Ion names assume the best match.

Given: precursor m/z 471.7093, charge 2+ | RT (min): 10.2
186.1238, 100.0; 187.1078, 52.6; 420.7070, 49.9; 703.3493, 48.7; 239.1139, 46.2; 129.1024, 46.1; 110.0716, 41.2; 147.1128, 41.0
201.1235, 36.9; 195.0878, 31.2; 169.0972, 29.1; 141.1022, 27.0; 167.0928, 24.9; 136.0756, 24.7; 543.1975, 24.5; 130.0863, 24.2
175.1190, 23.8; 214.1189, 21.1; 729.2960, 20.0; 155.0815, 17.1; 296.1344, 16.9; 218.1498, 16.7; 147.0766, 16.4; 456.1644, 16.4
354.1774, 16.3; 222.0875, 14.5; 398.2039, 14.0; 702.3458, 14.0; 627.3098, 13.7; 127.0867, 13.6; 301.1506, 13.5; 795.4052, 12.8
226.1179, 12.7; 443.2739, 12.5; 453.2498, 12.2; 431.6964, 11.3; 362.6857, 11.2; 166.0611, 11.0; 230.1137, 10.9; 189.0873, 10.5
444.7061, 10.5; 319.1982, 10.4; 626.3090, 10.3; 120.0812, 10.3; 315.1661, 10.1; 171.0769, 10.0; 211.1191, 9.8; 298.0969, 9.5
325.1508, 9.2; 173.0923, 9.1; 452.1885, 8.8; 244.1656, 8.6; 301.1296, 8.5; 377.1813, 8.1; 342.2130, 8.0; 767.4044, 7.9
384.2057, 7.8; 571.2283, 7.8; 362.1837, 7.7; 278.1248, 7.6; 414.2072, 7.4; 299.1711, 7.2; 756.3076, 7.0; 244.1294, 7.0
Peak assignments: 187.1078 y_2 +PA, 571.2283 y_5 +HC[Carbamidomethyl]S, 729.2960 y_7 +SA, 214.1189 b_2 +NV, 301.1506 b_3 +S, 756.3076 b_7, 169.0972 y_2-H2O, 354.1774 b_4-H2O, 186.1238 a_2, 278.1248 SAH-H2O internal, 296.1344 SAH internal, 456.1644 SAHC[Carbamidomethyl] internal, 110.0716 imm(H)
Top candidate: NVSAHC[Carbamidomethyl]SPA (low)
Measured neutral mass: 941.404 Da

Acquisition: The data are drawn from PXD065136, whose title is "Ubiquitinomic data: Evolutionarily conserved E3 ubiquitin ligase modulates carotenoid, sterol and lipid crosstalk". The specimen is from Phaffia rhodozyma. Recorded for this sample: strain: CBS 6938; genotype: wild type; material: cells; time: 12 h culture; extract: K-ε-GG ubiquitin remnant peptide enrichment. The enzyme used for digestion was trypsin. Measured on Q Exactive HF-X (HCD).